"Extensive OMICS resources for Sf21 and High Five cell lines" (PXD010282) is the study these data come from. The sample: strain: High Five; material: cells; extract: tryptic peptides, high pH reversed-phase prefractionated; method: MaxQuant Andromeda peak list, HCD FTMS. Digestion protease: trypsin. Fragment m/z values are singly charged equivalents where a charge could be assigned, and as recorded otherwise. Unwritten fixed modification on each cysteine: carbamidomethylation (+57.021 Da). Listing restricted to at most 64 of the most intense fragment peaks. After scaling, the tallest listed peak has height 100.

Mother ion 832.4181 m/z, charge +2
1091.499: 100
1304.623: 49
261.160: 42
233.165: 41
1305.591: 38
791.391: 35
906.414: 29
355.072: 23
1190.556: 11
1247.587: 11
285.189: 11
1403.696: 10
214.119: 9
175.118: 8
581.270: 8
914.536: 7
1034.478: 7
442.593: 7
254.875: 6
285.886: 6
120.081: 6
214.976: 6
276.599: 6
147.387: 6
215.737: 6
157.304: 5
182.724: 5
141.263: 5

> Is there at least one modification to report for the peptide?
Nope.

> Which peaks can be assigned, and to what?
175.12 y1 +R | 791.39 y7 | 906.41 y8 +D | 1034.48 y9 +Q | 1091.50 y10 +G | 1190.56 y11 +V | 1247.59 y12 +G | 1304.62 y13 +G | 1403.70 y14 +V | 261.16 b2 +IF | 233.17 a2 | 214.12 int VGG | 120.08 Imm-F

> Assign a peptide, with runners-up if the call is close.
IFVGGVGQDTSAEEVR
Estimated probability: 99%

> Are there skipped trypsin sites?
It has none.

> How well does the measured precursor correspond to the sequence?
The theoretical m/z is 832.4179, which gives an error of +0.2 ppm.

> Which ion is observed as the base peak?
m/z 1091.499 corresponds to y10, i.e. the last 10 residues (GQDTSAEEVR), charge 1+.